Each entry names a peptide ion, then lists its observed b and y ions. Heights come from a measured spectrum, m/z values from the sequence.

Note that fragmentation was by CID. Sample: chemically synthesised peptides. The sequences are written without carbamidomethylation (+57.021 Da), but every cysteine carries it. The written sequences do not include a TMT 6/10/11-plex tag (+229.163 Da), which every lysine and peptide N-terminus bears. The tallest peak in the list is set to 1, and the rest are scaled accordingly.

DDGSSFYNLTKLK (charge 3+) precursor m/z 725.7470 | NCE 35
345.197;0.12 b(1),376.276;0.24 y(1),423.812;0.07 y(3)^2+,460.224;0.52 b(2),474.336;0.12 y(4)^2+,489.360;0.29 y(2),517.246;0.03 b(3),530.878;0.16 y(5)^2+
587.900;0.12 y(6)^2+,604.278;0.05 b(4),669.431;0.31 y(7)^2+,691.310;0.09 b(5),742.966;0.03 y(8)^2+,786.482;0.10 y(9)^2+,829.998;0.19 y(10)^2+,838.378;0.17 b(6)
843.941;0.47 b(11)^2+,846.618;0.16 y(3),858.508;1.00 y(11)^2+,900.483;0.38 b(12)^2+,916.022;0.33 y(12)^2+,947.665;0.22 y(4),1001.441;0.45 b(7),1060.749;0.05 y(5)
1115.484;0.14 b(8),1174.792;0.05 y(6),1228.568;0.07 b(9),1329.616;0.03 b(10),1337.856;0.02 y(7)

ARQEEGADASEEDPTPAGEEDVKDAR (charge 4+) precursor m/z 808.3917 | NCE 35
246.156;0.13 y(2),357.708;0.03 b(4)^2+,409.258;0.05 y(5)^2+,422.230;0.06 b(5)^2+,450.740;0.03 b(6)^2+,457.308;0.02 b(2),466.772;0.03 y(6)^2+,472.582;0.05 y(11)^3+
486.259;0.04 b(7)^2+,531.293;0.02 y(7)^2+,543.773;1.00 b(8)^2+,579.291;0.09 b(9)^2+,585.367;0.03 b(3),622.807;0.08 b(10)^2+,624.325;0.04 y(9)^2+,659.844;0.01 y(10)^2+
687.328;0.12 b(11)^2+,708.370;0.32 y(11)^2+,714.410;0.02 b(4),718.441;0.01 y(4),751.850;0.11 b(12)^2+,758.894;0.04 y(12)^2+,777.698;0.02 y(20)^3+,809.363;0.01 b(13)^2+
817.509;0.05 y(5),843.452;0.03 b(5),864.934;0.04 y(14)^2+,900.474;0.02 b(6),908.413;0.03 b(15)^2+,929.455;0.07 y(15)^2+,932.536;0.02 y(6),957.461;0.01 b(23)^3+
971.511;0.02 b(7),992.458;0.01 b(17)^2+,993.976;0.02 y(16)^2+,995.804;0.73 b(24)^3+,1019.483;0.04 b(25)^3+,1020.969;0.01 b(18)^2+,1037.492;0.04 y(17)^2+,1061.579;0.01 y(7)
1073.011;0.23 y(18)^2+,1085.490;0.02 b(19)^2+,1086.538;0.05 b(8),1150.012;0.01 b(20)^2+,1157.575;0.02 b(9),1194.554;0.02 y(21)^2+,1207.525;0.05 b(21)^2+,1244.607;0.01 b(10)
1247.643;0.02 y(9),1259.075;0.01 y(22)^2+,1373.649;0.01 b(11),1415.733;0.03 y(11),1617.719;0.03 b(13)

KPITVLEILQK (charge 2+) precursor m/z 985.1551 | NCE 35
376.276;0.13 y(1),430.276;0.01 y(5)^2+,486.818;0.04 y(6)^2+,499.344;0.03 b(5)^2+,504.334;0.14 y(2),555.886;0.06 b(6)^2+,586.876;0.07 y(8)^2+,587.428;0.72 b(1)
617.418;0.18 y(3),620.407;0.22 b(7)^2+,676.950;0.11 b(8)^2+,684.481;0.02 b(2),730.502;0.16 y(4),733.492;0.03 b(9)^2+,797.565;0.10 b(3),859.545;0.09 y(5)
898.613;0.08 b(4),972.629;0.08 y(6),997.681;0.06 b(5),1071.698;0.07 y(7),1110.765;0.08 b(6),1172.745;0.11 y(8),1239.808;0.21 b(7),1285.829;0.02 y(9)
1352.892;0.15 b(8),1382.882;1.00 y(10),1465.976;0.11 b(9),1594.034;0.08 b(10)

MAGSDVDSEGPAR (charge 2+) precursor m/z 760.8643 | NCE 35
343.209;0.01 y(3),361.211;0.16 b(1),366.170;0.01 y(7)^2+,400.230;0.38 y(4),432.248;0.08 b(2),489.269;0.05 b(3),529.273;0.02 y(5),576.301;0.04 b(4)
580.763;0.02 y(12)^2+,616.305;1.00 y(6),691.328;0.54 b(5),731.332;0.04 y(7),790.397;0.06 b(6),830.400;0.38 y(8),905.424;0.87 b(7),945.427;0.04 y(9)
992.456;0.05 b(8),1032.459;0.05 y(10),1089.481;0.13 y(11),1121.498;0.25 b(9),1160.518;0.22 y(12),1178.520;0.07 b(10),1346.610;0.07 b(12)

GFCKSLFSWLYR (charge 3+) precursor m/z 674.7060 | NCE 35
287.192;0.04 b(1),338.182;0.05 y(2),434.260;0.13 b(2),451.266;0.08 y(3),476.278;0.21 b(4)^2+,492.769;0.01 y(7)^2+,519.794;0.34 b(5)^2+,576.336;0.52 b(6)^2+
594.291;0.09 b(3),637.346;0.11 y(4),649.870;0.46 b(7)^2+,693.386;0.90 b(8)^2+,714.914;0.11 y(9)^2+,724.378;0.20 y(5),786.426;1.00 b(9)^2+,794.929;0.29 y(10)^2+
842.968;0.86 b(10)^2+,868.463;0.21 y(11)^2+,871.446;0.26 y(6),924.500;0.63 b(11)^2+,951.549;0.02 b(4),984.530;0.11 y(7),1071.562;0.11 y(8),1151.665;0.01 b(6)
1298.733;0.02 b(7)

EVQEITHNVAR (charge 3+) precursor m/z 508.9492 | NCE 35
175.119;0.06 y(1),230.137;0.02 y(4)^2+,246.156;0.08 y(2),298.667;0.56 y(5)^2+,345.224;0.16 y(3),349.191;0.49 y(6)^2+,359.213;0.06 b(1),405.733;0.33 y(7)^2+
458.281;0.26 b(2),459.267;0.76 y(4),470.254;0.08 y(8)^2+,533.790;0.17 b(7)^2+,583.817;0.02 y(10)^2+,586.340;0.24 b(3),590.812;0.37 b(8)^2+,596.326;0.80 y(5)
640.346;0.27 b(9)^2+,675.864;0.27 b(10)^2+,697.374;0.91 y(6),715.382;1.00 b(4),810.458;0.11 y(7),828.466;0.27 b(5),929.514;0.21 b(6),939.501;0.04 y(8)

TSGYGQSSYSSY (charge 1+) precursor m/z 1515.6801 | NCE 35
475.271;0.10 b(3),638.335;0.33 b(4),695.356;0.21 b(5),823.415;0.69 b(6),878.353;0.02 y(8),910.447;0.50 b(7),997.479;0.67 b(8),1041.416;0.03 y(9)
1098.438;0.06 y(10),1160.542;1.00 b(9),1185.469;0.10 y(11),1247.574;1.00 b(10),1334.606;0.79 b(11)

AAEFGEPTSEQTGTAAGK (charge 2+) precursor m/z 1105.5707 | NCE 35
372.244;0.06 b(2),376.276;0.03 y(1),433.297;0.13 y(2),501.287;0.26 b(3),504.334;0.11 y(3),575.371;0.10 y(4),648.355;0.16 b(4),676.419;0.04 y(5)
705.377;0.19 b(5),733.441;0.16 y(6),834.488;1.00 y(7),855.431;0.01 y(15)^2+,931.472;0.02 b(7),962.547;0.13 y(8),1032.520;0.07 b(8),1119.552;0.02 b(9)
1178.621;0.11 y(10),1248.595;0.12 b(10),1279.669;0.03 y(11),1376.722;0.99 y(12),1477.701;0.06 b(12),1505.765;0.05 y(13),1534.722;0.03 b(13),1562.786;0.19 y(14)
1635.770;0.06 b(14),1706.807;0.07 b(15),1709.854;0.14 y(15),1777.844;0.09 b(16),1834.866;0.03 b(17),1838.897;0.05 y(16),1909.934;0.05 y(17)

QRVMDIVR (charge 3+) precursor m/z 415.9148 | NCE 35
175.119;0.15 y(1),257.669;0.10 b(2)^2+,274.187;0.04 y(2),307.203;0.02 b(3)^2+,358.229;0.06 b(1),372.723;0.03 b(4)^2+,387.271;0.34 y(3),430.237;1.00 b(5)^2+
486.779;0.23 b(6)^2+,502.298;0.17 y(4),536.313;0.40 b(7)^2+,633.339;0.10 y(5),732.407;0.05 y(6),972.550;0.02 b(6)